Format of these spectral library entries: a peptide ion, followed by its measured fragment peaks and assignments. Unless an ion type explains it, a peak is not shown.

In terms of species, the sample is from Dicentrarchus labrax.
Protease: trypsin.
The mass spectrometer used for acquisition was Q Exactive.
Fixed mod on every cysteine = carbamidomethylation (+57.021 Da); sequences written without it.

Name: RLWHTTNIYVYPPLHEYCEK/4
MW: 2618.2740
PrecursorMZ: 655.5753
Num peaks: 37
200.139 42 NI-CO internal
216.098 17 TN internal
228.134 16 NI internal
235.144 56 YV-CO internal
249.159 12 IY-CO internal
263.139 32 YV internal
277.155 14 IY internal
297.169 18 b4^2+
308.197 10 PPL internal
338.687 17 b5-H2O^2+
347.692 23 b5^2+
389.211 23 b6-H2O^2+
391.196 13 NIY internal
433.178 17 y6^2+
436.186 23 y3
446.232 43 b7-H2O^2+
455.238 79 b7^2+
456.271 16 b3
511.780 93 b8^2+
538.247 13 y8^2+
565.334 12 a4
574.297 14 PPLHE internal
586.773 100 y9^2+
593.325 48 b4
599.249 29 y4
642.848 22 b10^2+
668.302 15 y10^2+
728.291 30 y5
795.427 10 b6
865.346 39 y6
909.469 28 b7
978.434 20 y7
994.555 10 a8
1022.549 13 b8
1075.486 88 y8
1172.539 98 y9
1335.607 21 y10
Confidence: almost certain

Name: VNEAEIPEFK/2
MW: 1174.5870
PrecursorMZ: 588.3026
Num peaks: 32
84.045 24 E-H2O immonium
84.081 44 K-NH3 immonium
86.097 100 L/I immonium
87.056 7 N immonium
102.055 14 E immonium
120.081 45 F immonium
129.102 39 y1-H2O
130.086 10 y1-NH3
147.113 20 y1
186.124 7 a2
197.092 15 b2-NH3
199.108 9 PE-CO internal
214.119 31 b2
215.139 12 EI-CO internal
216.098 10 NE-CO internal
226.082 8 NE-H2O internal
227.102 17 PE internal
243.134 6 EI internal
244.093 18 NE internal
294.181 30 y2
315.129 7 NEA internal
326.135 8 b3-NH3
330.129 5 EAE internal
343.162 11 b3
374.171 9 PEF internal
444.172 8 NEAE internal
520.277 89 y4
633.360 17 y5
744.391 5 y6-H2O
762.398 17 y6
833.439 15 y7
962.479 9 y8
Confidence: almost certain

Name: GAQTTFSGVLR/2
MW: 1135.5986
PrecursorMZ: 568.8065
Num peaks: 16
84.045 21 Q-NH3 immonium
86.097 100 L/I immonium
101.071 56 a2
112.087 4 R-NH3 immonium
120.081 19 F immonium
129.066 20 b2
175.119 18 y1
257.124 10 b3
288.203 7 y2
441.208 5 b5-H2O
444.293 11 y4
495.772 8 y9-H2O^2+
531.326 30 y5
678.392 32 y6
779.442 23 y7
880.487 20 y8
Confidence: almost certain

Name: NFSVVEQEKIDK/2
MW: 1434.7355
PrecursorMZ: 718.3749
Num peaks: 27
120.081 38 F immonium
129.102 35 y1-H2O
130.086 6 y1-NH3
147.113 10 y1
159.113 8 SV-CO internal
187.108 10 SV internal
207.113 15 FS-CO internal
217.097 24 FS-H2O internal
234.124 100 a2
235.108 16 FS internal
245.092 14 b2-NH3
258.108 8 EQ internal
262.118 52 b2
262.139 20 y2
331.140 44 b3-H2O
349.150 18 b3
430.208 23 b4-H2O
503.319 14 y4
632.358 12 y5
742.407 7 y6-H2O
760.419 13 y6
871.450 9 y7-H2O
889.466 30 y7
933.439 8 b8
988.532 49 y8
1087.592 20 y9
1174.637 30 y10
Confidence: almost certain